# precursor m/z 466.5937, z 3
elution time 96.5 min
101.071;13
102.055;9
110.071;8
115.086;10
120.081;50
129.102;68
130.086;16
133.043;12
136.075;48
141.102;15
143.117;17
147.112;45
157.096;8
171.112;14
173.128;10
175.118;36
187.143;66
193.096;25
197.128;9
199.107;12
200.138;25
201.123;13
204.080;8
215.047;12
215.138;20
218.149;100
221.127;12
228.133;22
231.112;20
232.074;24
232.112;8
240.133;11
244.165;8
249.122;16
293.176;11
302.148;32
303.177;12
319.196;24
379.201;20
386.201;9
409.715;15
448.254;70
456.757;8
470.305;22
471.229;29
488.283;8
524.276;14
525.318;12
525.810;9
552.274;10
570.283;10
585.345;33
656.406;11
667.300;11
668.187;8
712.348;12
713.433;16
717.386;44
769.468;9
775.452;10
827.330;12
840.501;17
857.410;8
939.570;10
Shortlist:
* AC[Carbamidomethyl]VQVAALPK[Carbamidomethyl]GAR: 40%
Precursor neutral mass: 1396.759 Da
Labelled peaks: 101.071 (Q immonium), 133.043 (C(cam) immonium), 175.118 (y1), 204.080 (a2), 232.074 (b2), 293.176 (y5++), 303.177 (y3), 585.345 (y5), 769.468 (y7), 840.501 (y8), 939.570 (y9)

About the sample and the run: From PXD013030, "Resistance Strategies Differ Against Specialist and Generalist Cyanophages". Recorded for this sample: organism: Synechococcus; treatment: cyanophage infection. Protease for the digest: trypsin. The mass spectrometer used was Q Exactive, with HCD as the fragmentation method.